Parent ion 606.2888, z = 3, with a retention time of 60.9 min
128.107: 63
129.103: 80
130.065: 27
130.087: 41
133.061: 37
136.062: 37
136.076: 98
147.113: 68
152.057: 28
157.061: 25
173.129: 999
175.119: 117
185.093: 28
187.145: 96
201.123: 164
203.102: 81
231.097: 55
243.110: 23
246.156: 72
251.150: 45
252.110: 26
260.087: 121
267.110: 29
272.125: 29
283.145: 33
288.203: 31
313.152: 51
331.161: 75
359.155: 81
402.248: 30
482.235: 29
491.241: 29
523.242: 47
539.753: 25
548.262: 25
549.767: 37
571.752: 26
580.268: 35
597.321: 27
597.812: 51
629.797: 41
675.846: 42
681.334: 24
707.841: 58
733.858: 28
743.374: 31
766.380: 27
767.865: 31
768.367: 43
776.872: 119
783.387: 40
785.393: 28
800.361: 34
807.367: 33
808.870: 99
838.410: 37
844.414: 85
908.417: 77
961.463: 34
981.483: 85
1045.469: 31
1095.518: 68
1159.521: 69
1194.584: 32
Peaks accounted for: 175.119 y(1) +R; 288.203 y(2) +L; 402.248 y(3) +N; 807.367 y(6) +EM[Oxidation]E; 908.417 y(7) +T; 1045.469 y(8) +H; 523.242 y(8)²⁺; 1159.521 y(9) +N; 580.268 y(9)²⁺; 629.797 y(10)²⁺ +V; 707.841 y(12)²⁺ +GV; 808.870 y(14)²⁺ +SD; 201.123 b(2) +SI; 743.374 y(6)-CH4SO; 844.414 y(7)-CH4SO; 981.483 y(8)-CH4SO; 491.241 y(8)-CH4SO²⁺; 1095.518 y(9)-CH4SO; 548.262 y(9)-CH4SO²⁺; 571.752 y(9)-NH3²⁺; 1194.584 y(10)-CH4SO; 675.846 y(12)-CH4SO²⁺; 776.872 y(14)-CH4SO²⁺; 800.361 y(14)-NH3²⁺; 173.129 a(2); 203.102 internal-TE-CO; 231.097 internal-TE; 252.110 internal-NH; 260.087 internal-SDG; 272.125 internal-DGV; 359.155 internal-SDGV
Peptide call: SISDGVVNHTEM[Oxidation]ENLR [0.99]
Modified residues: oxidation on M12
Elemental formula: C73H121N23O29S
Monoisotopic mass: 1815.8421 Da
Intensity explained: 66%
Backbone bonds with an ion: 10 of 15
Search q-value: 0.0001
Precursor neutral mass: 1815.845 Da
Order taken from the database: S1-I2, S3-D4, G5-V6, E11-E13

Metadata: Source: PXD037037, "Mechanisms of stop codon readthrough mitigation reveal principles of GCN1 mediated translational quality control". Species in the dataset: Caenorhabditis elegans and Homo sapiens. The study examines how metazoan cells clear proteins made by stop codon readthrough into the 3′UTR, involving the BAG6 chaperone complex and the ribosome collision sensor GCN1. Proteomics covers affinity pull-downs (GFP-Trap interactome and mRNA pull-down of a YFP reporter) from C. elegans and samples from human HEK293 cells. Proteolysis was carried out with trypsin. Which instrument and fragmentation? Q Exactive HF and HCD.